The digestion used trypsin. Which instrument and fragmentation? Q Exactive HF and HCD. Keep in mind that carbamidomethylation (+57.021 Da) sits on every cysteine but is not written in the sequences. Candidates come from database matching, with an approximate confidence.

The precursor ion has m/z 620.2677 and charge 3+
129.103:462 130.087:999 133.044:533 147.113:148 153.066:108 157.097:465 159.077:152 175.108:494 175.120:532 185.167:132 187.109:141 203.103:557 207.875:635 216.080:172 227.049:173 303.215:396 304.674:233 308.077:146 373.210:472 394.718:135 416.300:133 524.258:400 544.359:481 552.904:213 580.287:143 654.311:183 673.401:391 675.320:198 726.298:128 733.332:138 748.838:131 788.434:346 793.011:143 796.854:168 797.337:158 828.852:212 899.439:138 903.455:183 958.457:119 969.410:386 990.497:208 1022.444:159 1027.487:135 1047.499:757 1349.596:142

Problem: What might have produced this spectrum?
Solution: {"TTCM[+15.9949]SSQGSDDEQIKR": "confident"}

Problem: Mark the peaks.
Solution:
203.103 b2
133.044 immonium C(cam)
175.120 y1
175.108 a2
544.359 y4
524.258 y9++
303.215 y2
673.401 y5
788.434 y6
552.904 y14+++
828.852 y14++
990.497 y8
675.320 y12++
903.455 y7
796.854 y14-CH4SO++
308.077 internal-CM[+15.9949]
394.718 y6++
416.300 y3
748.838 y13++